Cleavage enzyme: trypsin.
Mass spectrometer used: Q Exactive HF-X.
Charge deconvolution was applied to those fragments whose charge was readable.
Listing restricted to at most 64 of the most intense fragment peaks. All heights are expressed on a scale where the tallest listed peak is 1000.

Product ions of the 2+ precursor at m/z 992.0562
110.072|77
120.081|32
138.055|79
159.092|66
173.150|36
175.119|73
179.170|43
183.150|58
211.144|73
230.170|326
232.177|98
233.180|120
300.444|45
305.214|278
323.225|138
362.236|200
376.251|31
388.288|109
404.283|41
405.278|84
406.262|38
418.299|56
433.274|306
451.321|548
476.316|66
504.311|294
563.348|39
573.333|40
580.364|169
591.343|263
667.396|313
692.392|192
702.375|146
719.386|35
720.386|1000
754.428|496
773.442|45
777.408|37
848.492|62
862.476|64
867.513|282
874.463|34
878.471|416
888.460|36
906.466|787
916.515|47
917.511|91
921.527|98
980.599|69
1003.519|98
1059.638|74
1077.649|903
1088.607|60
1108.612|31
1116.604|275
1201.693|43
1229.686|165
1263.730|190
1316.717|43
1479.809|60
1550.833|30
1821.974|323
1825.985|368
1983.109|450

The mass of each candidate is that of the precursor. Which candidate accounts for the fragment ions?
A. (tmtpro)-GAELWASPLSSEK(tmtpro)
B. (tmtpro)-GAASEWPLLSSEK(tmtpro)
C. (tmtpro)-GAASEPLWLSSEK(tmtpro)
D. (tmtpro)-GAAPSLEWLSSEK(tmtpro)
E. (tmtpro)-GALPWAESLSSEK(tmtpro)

The answer is B. The b and y ion matches total 11 for A, 20 for B, 16 for C, 13 for D and 12 for E.

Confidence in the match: very high, 99%
Ions assigned: {"451.321": "y1+", "580.364": "y2+", "667.396": "y3+", "754.428": "y4+", "867.513": "y5+", "980.599": "y6+", "1077.649": "y7+", "1263.730": "y8+", "1479.809": "y10+", "1550.833": "y11+", "362.236": "b1+", "433.274": "b2+", "504.311": "b3+", "591.343": "b4+", "720.386": "b5+", "906.466": "b6+", "1003.519": "b7+", "1116.604": "b8+", "1229.686": "b9+", "1316.717": "b10+", "1059.638": "y7-H2O+", "573.333": "b4-H2O+", "702.375": "b5-H2O+", "888.460": "b6-H2O+", "405.278": "a2+", "476.316": "a3+", "563.348": "a4+", "692.392": "a5+", "878.471": "a6+", "1088.607": "a8+", "1201.693": "a9+", "1983.109": "p+", "183.150": "int PL-CO", "211.144": "int PL", "159.092": "immonium W", "305.214": "tag ion"}